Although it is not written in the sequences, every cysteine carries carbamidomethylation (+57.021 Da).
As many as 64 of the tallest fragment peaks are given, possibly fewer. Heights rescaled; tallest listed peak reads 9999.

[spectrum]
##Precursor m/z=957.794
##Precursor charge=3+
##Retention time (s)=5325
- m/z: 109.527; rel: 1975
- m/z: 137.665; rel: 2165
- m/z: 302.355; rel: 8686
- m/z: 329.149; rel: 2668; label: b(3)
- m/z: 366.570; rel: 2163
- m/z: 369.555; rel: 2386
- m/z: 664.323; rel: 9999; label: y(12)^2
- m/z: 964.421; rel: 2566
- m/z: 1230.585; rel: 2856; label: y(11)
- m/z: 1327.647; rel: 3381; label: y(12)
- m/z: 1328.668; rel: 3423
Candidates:
1. AEQVDTQPLHVYYPPGISSPDECLR	tentative
Precursor neutral mass: 2870.360 Da

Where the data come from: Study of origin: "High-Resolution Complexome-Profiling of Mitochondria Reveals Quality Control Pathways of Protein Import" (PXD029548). Sample origin: Saccharomyces cerevisiae. Sample details: material: isolated mitochondria; extract: digitonin-solubilised protein complexes, blue native gel slice; fraction: gel slice 113. Protein digestion was performed with trypsin. Acquired on Orbitrap Exploris 480.